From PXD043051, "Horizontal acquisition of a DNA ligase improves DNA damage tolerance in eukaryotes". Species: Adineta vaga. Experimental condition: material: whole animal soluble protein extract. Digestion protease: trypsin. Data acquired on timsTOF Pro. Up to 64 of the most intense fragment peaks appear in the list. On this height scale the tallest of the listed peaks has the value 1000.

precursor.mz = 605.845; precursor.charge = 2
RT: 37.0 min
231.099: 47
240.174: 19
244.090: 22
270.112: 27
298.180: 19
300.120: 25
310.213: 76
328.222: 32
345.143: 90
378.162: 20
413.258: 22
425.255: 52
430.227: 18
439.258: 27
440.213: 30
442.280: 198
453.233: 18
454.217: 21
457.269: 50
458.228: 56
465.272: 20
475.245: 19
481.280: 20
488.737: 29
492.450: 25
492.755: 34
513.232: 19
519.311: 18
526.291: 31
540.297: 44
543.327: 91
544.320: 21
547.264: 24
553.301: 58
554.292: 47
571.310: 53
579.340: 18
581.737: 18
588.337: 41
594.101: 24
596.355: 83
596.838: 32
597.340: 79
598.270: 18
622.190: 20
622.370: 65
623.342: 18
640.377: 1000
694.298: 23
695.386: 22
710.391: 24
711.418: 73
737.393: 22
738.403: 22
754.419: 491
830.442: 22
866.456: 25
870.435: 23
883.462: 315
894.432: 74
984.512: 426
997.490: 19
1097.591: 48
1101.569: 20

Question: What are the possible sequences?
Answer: LLTENPTPGIR 99%

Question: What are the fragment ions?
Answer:
231.099,internal-TE
244.090,internal-EN
310.213,b3-H2O
328.222,b3
345.143,internal-TEN
425.255,y4-NH3
439.258,b4-H2O
442.280,y4
457.269,b4
492.755,y9^2+
526.291,y5-NH3
540.297,y10-H2O^2+
543.327,y5
553.301,b5-H2O
554.292,b5-NH3
571.310,b5
596.838,precursor-H2O^2+
597.340,precursor-NH3^2+
622.370,y6-H2O
623.342,y6-NH3
640.377,y6
737.393,y7-NH3
754.419,y7
866.456,b8
883.462,y8
984.512,y9
1097.591,y10

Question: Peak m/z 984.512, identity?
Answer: Assignment for m/z 984.512: y9, i.e. the last 9 residues (TENPTPGIR), charge 1+.